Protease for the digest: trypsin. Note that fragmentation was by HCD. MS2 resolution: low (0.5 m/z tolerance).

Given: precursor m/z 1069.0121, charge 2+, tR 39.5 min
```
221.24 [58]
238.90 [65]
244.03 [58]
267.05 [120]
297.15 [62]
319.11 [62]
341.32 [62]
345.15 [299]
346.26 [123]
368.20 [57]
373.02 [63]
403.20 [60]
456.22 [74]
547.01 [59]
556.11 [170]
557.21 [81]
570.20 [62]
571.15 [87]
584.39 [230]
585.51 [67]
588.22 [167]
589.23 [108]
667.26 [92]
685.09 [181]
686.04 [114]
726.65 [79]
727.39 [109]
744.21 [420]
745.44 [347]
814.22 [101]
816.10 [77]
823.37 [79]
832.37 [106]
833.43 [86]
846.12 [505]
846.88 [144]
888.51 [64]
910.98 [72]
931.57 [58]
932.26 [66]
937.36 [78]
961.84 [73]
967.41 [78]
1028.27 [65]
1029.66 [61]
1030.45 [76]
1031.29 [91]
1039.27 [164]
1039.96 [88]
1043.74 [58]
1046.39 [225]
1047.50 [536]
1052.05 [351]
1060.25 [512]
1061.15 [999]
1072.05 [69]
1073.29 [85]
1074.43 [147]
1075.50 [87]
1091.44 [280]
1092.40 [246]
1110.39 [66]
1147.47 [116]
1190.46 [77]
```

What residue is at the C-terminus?
Arginine, i.e. R.

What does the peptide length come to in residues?
Residues: 18.

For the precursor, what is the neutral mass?
That works out to 2136.010 Da: (m/z − 1.00728) × 2.

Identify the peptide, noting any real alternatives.
FGIEHTFVDMTDRNEVAR (prob. 99%)

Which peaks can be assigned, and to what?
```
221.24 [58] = ?
238.90 [65] = ?
244.03 [58] = ?
267.05 [120] = ?
297.15 [62] = ?
319.11 [62] = ?
341.32 [62] = ?
345.15 [299] = y3
346.26 [123] = ?
368.20 [57] = ?
373.02 [63] = ?
403.20 [60] = ?
456.22 [74] = y4-H2O
547.01 [59] = ?
556.11 [170] = a5
557.21 [81] = ?
570.20 [62] = y5-H2O
571.15 [87] = y5-NH3
584.39 [230] = b5
585.51 [67] = b5 13C
588.22 [167] = y5
589.23 [108] = ?
667.26 [92] = b6-H2O
685.09 [181] = ?
686.04 [114] = ?
726.65 [79] = ?
727.39 [109] = ?
744.21 [420] = y6
745.44 [347] = ?
814.22 [101] = b7-H2O
816.10 [77] = ?
823.37 [79] = ?
832.37 [106] = b7
833.43 [86] = ?
846.12 [505] = y14 2+
846.88 [144] = ?
888.51 [64] = ?
910.98 [72] = ?
931.57 [58] = ?
932.26 [66] = ?
937.36 [78] = ?
961.84 [73] = ?
967.41 [78] = ?
1028.27 [65] = ?
1029.66 [61] = ?
1030.45 [76] = ?
1031.29 [91] = ?
1039.27 [164] = ?
1039.96 [88] = ?
1043.74 [58] = ?
1046.39 [225] = b9
1047.50 [536] = ?
1052.05 [351] = ?
1060.25 [512] = precursor-H2O 2+
1061.15 [999] = ?
1072.05 [69] = ?
1073.29 [85] = ?
1074.43 [147] = y9-NH3
1075.50 [87] = y9-NH3 13C
1091.44 [280] = y9
1092.40 [246] = y9 13C
1110.39 [66] = ?
1147.47 [116] = ?
1190.46 [77] = ?
```

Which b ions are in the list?
b5, b7 and b9.

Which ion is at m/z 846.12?
The identity of the m/z 846.12 peak is y14 2+: the last 14 residues (HTFVDMTDRNEVAR), charge 2+.